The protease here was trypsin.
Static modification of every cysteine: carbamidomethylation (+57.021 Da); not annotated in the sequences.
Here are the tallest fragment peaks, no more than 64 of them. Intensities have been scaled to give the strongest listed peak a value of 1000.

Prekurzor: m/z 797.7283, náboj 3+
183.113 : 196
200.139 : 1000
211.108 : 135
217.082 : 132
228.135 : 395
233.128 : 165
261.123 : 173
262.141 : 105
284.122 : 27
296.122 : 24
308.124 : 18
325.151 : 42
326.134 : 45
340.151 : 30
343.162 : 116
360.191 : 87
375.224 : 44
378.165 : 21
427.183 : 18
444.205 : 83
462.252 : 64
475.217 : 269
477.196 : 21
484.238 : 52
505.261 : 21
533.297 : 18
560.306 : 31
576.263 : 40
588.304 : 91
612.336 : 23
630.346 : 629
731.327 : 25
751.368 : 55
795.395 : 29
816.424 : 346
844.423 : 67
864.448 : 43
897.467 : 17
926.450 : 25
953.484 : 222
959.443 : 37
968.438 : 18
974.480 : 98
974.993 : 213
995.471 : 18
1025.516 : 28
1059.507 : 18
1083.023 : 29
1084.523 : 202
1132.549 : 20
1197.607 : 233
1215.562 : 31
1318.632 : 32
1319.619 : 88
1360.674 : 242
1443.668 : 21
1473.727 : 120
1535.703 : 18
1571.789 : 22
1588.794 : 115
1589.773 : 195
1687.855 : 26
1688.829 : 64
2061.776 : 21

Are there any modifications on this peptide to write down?
Negative.

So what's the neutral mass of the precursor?
It is 2390.163 Da, since (m/z − 1.00728) × 3 gives that value.

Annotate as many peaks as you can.
- y2 +DK, 262.141
- y3 +L, 375.224
- y4 +S, 462.252
- y5 +A, 533.297
- y6 +P, 630.346
- y7 +W, 816.424
- y8 +H, 953.484
- y9 +M, 1084.523
- y10 +L, 1197.607
- y11 +Y, 1360.674
- y13 +DL, 1588.794
- y14 +V, 1687.855
- y14++, 844.423
- y16++ +PY, 974.480
- b2 +NL, 228.135
- b3 +D, 343.162
- b4 +T, 444.205
- y6-H2O, 612.336
- b2-NH3, 211.108
- b3-H2O, 325.151
- b3-NH3, 326.134
- b4-NH3, 427.183
- a2, 200.139
- int DT, 217.082
- int PY-CO, 233.128
- int PY, 261.123
- int PYV, 360.191
- int YVD, 378.165
- int PYVD, 475.217
- int DTPY, 477.196
- int PASLD, 484.238
- int PYVDL, 588.304
- int PYVDLY, 751.368

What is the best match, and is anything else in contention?
1. NLDTPYVDLYLMHWPASLDK | 99%

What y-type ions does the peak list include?
y2, y3, y4, y5, y6, y7, y8, y9, y10, y11, y13, y14 and y16.

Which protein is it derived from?
NADP-dependent oxidoreductase domain-containing protein (SMACR_01090, A0A8S8ZGU4), residues 123 to 142.

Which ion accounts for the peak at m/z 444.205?
For m/z 444.205, the assignment is b4: the first 4 residues (NLDT), charge 1+.